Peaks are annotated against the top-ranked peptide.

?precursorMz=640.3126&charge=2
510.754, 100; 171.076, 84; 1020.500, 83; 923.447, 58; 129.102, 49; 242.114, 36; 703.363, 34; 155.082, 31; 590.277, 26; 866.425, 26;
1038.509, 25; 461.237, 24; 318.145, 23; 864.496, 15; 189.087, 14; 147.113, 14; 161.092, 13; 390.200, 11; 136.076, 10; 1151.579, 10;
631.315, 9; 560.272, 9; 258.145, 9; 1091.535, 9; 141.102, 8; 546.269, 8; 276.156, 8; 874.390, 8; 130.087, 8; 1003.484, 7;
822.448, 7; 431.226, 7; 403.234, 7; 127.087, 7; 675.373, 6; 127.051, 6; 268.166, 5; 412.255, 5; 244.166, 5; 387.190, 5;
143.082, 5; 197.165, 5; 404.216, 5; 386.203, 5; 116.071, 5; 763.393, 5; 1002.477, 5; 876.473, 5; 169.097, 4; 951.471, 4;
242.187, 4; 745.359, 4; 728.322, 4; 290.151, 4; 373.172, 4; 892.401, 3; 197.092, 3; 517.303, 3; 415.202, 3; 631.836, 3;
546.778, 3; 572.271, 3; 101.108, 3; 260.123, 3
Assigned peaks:
m/z 147.113: y1 +K
m/z 276.156: y2 +E
m/z 390.200: y3 +N
m/z 461.237: y4 +A
m/z 590.277: y5 +E
m/z 703.363: y6 +L
m/z 866.425: y7 +Y
m/z 923.447: y8 +G
m/z 1020.500: y9 +P
m/z 510.754: y9(2+)
m/z 1091.535: y10 +A
m/z 546.269: y10(2+)
m/z 189.087: b2 +TS
m/z 260.123: b3 +A
m/z 129.102: y1-H2O
m/z 130.087: y1-NH3
m/z 258.145: y2-H2O
m/z 373.172: y3-NH3
m/z 572.271: y5-H2O
m/z 1003.484: y9-NH3
m/z 171.076: b2-H2O
m/z 242.114: b3-H2O
m/z 161.092: a2
m/z 127.087: internal-PG-CO
m/z 141.102: internal-AP-CO
m/z 155.082: internal-PG
m/z 169.097: internal-AP
m/z 318.145: internal-PGY
m/z 431.226: internal-PGYL
m/z 560.272: internal-PGYLE
m/z 101.108: imm. K
m/z 136.076: imm. Y
Likeliest peptide: TSAPGYLEANEK
Confidence: 99%
Precursor error: +1.1 ppm
Bonds covered: 10 of 11
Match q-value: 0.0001
Neutral mass: 1278.611 Da
Order taken from the database: T1-S2

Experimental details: Digestion of the proteins employed trypsin. The peptide ions were fragmented by HCD; the mass spectrometer was Q Exactive.